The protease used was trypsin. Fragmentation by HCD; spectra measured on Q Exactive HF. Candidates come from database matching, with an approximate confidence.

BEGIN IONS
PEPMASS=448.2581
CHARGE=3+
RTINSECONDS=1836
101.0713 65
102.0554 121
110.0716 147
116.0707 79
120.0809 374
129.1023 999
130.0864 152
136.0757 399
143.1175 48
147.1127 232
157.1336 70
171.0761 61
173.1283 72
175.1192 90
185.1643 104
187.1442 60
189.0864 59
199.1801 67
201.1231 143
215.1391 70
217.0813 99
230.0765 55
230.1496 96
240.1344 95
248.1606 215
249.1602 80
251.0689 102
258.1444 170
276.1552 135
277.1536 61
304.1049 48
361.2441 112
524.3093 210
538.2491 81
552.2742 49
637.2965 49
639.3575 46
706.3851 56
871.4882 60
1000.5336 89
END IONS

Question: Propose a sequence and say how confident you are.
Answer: LTKEFSIYLTK
How sure: 99%

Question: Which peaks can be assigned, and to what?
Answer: imm(E) 102.0554; y(2)-NH3++ 116.0707; imm(F) 120.0809; y(1)-H2O 129.1023; y(1)-NH3 130.0864; imm(Y) 136.0757; y(1) 147.1127; internal SI-CO 173.1283; a(2) 187.1442; internal SI 201.1231; b(2) 215.1391; y(2)-H2O 230.1496; internal KE-H2O 240.1344; y(2) 248.1606; internal IY-CO 249.1602; internal KE 258.1444; internal IY 277.1536; y(3) 361.2441; y(4) 524.3093; y(7) 871.4882; y(8) 1000.5336

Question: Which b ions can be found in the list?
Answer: b2.

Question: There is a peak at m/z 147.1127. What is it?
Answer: Identity of m/z 147.1127: y(1) - the last residue (K), charge 1+.